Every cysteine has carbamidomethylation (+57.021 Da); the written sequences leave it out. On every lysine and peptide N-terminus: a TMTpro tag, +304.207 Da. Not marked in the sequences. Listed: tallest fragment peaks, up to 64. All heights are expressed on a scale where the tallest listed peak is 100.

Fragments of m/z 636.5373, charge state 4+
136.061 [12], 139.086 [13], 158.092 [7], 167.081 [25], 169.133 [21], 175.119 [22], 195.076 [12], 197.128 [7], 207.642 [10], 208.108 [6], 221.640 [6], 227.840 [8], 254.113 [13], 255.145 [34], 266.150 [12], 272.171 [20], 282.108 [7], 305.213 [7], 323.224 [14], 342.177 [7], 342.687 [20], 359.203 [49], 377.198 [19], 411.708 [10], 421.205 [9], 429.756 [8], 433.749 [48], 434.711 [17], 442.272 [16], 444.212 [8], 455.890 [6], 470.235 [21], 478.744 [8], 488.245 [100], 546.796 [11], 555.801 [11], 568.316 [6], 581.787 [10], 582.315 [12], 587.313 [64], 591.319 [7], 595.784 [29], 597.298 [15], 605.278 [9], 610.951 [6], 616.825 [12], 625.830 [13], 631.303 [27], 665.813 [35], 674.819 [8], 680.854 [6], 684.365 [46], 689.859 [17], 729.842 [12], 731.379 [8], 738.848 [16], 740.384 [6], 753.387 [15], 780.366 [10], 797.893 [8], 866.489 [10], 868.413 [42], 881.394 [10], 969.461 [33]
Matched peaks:
y_1 +R: 175.12
y_2 +P: 272.17
y_3 +S: 359.20
y_4 +E: 488.25
y_5 +V: 587.31
y_6 +P: 684.37
y_6 2+: 342.69
b_1 +H: 442.27
b_1 2+: 221.64
b_7 2+: 595.78
b_8 2+ +A: 631.30
b_8 3+: 421.21
b_9 2+ +S: 674.82
b_10 2+ +Q: 738.85
y_1-NH3: 158.09
y_2-NH3: 255.15
y_3-NH3: 342.18
y_4-H2O: 470.24
y_7-H3PO4: 753.39
y_7-H3PO4 2+: 377.20
y_8-H3PO4: 868.41
y_8-H3PO4 2+: 434.71
y_9-H3PO4: 969.46
b_5-H3PO4: 866.49
b_5-H3PO4 2+: 433.75
b_7-H3PO4 2+: 546.80
b_8-H3PO4 2+: 582.32
b_9-H3PO4 2+: 625.83
b_9-H2O 2+: 665.81
b_10-H3PO4 2+: 689.86
b_10-H2O 2+: 729.84
b_11-H3PO4 2+: 740.38
b_11-H2O 2+: 780.37
b_12-H3PO4 2+: 797.89
b_13-H3PO4 2+: 881.39
int. PV-CO: 169.13
int. PV: 197.13
intact tag: 305.21
Proposed sequence: HAQRS[+79.9663]PEASQTDS[+79.9663]PVESPR (0.99)
Formula: C92[13C]7H162N30[15N]2O42P2; Calculated monoisotopic mass: 2542.1175 Da; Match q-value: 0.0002; Taxon: Homo sapiens; Measured neutral mass: 2542.120 Da; Residues the ladder does not order: A2-E7, T11-S13

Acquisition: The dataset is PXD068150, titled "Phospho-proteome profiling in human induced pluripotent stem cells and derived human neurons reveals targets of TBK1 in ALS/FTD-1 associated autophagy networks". The sample material stems from Homo sapiens. Recorded for this sample: method: TMTpro 18-plex, Orbitrap HCD MS2. Enzymatic digestion was performed using trypsin. The experiment used HCD for fragmentation.